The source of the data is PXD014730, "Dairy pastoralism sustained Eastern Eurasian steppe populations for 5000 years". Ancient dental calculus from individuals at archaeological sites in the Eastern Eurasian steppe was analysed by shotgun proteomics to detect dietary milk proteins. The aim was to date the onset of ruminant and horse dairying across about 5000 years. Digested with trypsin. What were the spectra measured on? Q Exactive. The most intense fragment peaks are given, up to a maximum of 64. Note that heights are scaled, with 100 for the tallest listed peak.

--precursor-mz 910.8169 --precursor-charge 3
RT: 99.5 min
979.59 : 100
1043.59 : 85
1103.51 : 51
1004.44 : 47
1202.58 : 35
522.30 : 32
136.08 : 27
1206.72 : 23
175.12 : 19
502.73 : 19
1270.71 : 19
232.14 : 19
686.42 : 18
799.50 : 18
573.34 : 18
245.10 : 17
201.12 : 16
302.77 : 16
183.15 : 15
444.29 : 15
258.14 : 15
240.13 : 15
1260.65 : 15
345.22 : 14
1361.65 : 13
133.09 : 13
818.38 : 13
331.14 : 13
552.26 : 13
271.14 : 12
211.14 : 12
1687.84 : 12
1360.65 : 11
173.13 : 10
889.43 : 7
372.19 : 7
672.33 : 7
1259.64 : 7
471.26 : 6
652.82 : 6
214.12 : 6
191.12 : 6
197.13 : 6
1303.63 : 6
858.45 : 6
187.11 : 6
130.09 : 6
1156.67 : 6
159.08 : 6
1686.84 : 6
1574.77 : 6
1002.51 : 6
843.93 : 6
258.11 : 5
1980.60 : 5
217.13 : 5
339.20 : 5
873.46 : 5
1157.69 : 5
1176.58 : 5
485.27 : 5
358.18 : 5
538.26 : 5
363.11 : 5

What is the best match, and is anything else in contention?
#1 FAAEREDADVVTGVNLPM(ox)LIEVLGR 90%

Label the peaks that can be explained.
175.12 -> y1, 191.12 -> a2, 232.14 -> y2, 240.13 -> internal VTG-H2O, 258.14 -> internal VTG, 271.14 -> internal GVN, 345.22 -> y3, 358.18 -> internal LPM(ox), 372.19 -> internal TGVN, 444.29 -> y4, 471.26 -> internal LPM(ox)L, 522.30 -> y9++, 573.34 -> y5, 686.42 -> y6, 799.50 -> y7, 979.59 -> y9-CH4SO, 1043.59 -> y9, 1156.67 -> y10, 1206.72 -> y11-CH4SO, 1270.71 -> y11, 1687.84 -> b16

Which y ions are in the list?
y1, y2, y3, y4, y5, y6, y7, y9, y10 and y11.

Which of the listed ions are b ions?
b16.